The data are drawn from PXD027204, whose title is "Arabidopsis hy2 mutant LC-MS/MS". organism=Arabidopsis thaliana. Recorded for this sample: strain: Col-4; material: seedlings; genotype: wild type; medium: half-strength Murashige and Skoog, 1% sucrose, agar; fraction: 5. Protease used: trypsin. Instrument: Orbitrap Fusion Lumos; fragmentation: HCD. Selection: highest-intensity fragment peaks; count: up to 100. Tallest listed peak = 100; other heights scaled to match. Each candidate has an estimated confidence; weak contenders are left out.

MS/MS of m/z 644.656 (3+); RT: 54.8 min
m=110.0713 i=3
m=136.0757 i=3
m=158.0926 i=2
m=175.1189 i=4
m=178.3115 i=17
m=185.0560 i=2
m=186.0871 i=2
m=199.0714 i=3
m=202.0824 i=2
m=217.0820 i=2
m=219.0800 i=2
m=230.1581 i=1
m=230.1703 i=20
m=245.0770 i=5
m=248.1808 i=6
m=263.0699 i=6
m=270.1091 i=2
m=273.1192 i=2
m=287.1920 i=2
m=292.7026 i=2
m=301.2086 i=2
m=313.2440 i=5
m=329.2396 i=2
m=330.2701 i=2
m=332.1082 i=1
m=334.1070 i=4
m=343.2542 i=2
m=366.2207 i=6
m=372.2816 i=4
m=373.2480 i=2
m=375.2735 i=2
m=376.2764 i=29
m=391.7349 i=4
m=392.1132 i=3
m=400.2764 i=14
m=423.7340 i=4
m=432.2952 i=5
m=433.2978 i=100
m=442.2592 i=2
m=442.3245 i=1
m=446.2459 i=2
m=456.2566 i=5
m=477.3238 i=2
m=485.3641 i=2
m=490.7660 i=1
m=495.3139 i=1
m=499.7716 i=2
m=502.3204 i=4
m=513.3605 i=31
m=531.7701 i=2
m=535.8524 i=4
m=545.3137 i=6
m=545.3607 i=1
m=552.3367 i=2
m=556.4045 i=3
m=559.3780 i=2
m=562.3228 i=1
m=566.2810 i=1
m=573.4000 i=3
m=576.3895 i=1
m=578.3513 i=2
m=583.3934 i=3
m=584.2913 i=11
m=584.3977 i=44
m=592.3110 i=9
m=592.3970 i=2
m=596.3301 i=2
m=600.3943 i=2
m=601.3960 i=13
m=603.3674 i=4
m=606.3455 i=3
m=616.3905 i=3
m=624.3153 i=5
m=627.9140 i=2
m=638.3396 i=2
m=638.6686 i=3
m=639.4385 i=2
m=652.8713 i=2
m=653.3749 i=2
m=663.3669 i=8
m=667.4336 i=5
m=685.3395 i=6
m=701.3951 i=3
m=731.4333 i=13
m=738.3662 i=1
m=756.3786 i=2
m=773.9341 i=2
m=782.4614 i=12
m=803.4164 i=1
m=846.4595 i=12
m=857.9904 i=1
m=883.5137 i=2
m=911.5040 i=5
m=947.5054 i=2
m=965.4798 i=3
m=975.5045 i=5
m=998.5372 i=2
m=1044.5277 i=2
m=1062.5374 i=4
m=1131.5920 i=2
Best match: [+229.1629]-GILAM[+15.9949]DESNATC[+47.9847]GK[+229.1629]
How sure: probable
Formula: C72[13C]8H136N18[15N]2O30S2
Backbone bonds with an ion: 13 of 13
Measured neutral mass: 1930.946 Da
Order not fixed by the main ion series: none
Fragment matches: [(158.0926, "internal NA-CO"), (186.0871, "internal NA"), (199.0714, "internal ES-H2O"), (202.0824, "internal SN"), (217.0820, "internal ES"), (219.0800, "internal AM[+15.9949]"), (230.1703, "tag ion"), (245.0770, "internal DE"), (263.0699, "internal M[+15.9949]D"), (273.1192, "internal SNA"), (287.1920, "b1+"), (332.1082, "internal DES"), (334.1070, "internal AM[+15.9949]D"), (372.2816, "a2+"), (376.2764, "y1+"), (392.1132, "internal M[+15.9949]DE"), (400.2764, "b2+"), (433.2978, "y2+"), (485.3641, "a3+"), (513.3605, "b3+"), (556.4045, "a4+"), (566.2810, "y3-H2O+"), (584.2913, "y3+"), (584.3977, "b4+"), (667.4336, "b5-CH4SO+"), (685.3395, "y4+"), (731.4333, "b5+"), (738.3662, "y5-H2O+"), (756.3786, "y5+"), (782.4614, "b6-CH4SO+"), (846.4595, "b6+"), (911.5040, "b7-CH4SO+"), (947.5054, "a7+"), (975.5045, "b7+"), (998.5372, "b8-CH4SO+"), (1044.5277, "b8-H2O+"), (1062.5374, "b8+")]